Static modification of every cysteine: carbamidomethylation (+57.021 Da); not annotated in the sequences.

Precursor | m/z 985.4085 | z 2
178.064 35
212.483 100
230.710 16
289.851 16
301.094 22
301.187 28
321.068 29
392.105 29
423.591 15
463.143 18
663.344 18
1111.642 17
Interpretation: CCAADDK(+42.01)EACFAVEGPK
P(correct): 0.90
Monoisotopic mass: 1968.8016 Da; Precursor error: +0.4 ppm; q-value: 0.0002; Source protein: Albumin (ALB, P02769); Taxon: Bos taurus; Stretches of unproven order: D5-E14, G15-K17
Explained peaks:
178.064 35 unknown
212.483 100 unknown
230.710 16 unknown
289.851 16 unknown
301.094 22 unknown
301.187 28 y3
321.068 29 b2
392.105 29 b3
423.591 15 unknown
463.143 18 b4
663.344 18 unknown
1111.642 17 unknown

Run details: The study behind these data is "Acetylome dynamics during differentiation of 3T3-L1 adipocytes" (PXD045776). The sample was obtained from Mus musculus. The digest was prepared with trypsin. Mass spectrometer used: Q Exactive HF.